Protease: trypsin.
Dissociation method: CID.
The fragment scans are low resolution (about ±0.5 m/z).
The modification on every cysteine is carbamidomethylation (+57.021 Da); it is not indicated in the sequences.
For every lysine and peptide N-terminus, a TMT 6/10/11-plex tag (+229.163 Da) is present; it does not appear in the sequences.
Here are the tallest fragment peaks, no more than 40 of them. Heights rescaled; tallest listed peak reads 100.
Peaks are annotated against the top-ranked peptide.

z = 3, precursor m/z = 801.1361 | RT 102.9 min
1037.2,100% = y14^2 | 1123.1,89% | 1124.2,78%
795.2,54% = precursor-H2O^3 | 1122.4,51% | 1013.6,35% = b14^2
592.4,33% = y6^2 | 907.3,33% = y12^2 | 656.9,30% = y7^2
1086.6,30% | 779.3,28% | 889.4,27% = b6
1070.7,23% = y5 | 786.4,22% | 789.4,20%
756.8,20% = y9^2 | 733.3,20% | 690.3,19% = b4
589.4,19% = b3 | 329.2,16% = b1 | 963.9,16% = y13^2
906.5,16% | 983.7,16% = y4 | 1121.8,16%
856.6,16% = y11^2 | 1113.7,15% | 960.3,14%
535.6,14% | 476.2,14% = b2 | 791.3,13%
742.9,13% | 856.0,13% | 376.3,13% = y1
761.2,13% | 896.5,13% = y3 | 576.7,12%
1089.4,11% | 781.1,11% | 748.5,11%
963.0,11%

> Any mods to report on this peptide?
Modifications to report: none.

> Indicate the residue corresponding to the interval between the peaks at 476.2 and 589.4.
Gap 113.2: leucine or isoleucine (L/I), residue mass 113.1.

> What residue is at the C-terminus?
K = lysine.

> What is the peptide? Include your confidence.
VFLTAQAEELSSYKK
Confidence: 99%

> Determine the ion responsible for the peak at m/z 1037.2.
That's y14^2 at m/z 1037.2, in other words the last 14 residues (FLTAQAEELSSYKK), charge 2+.

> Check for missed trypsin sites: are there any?
Yes; the enzyme missed 1, after K14.

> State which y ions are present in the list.
y1, y3, y4, y5, y6, y7, y9, y11, y12, y13 and y14.

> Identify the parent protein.
Sorting nexin-7 (Snx7, Q9CY18), residues 142 to 156.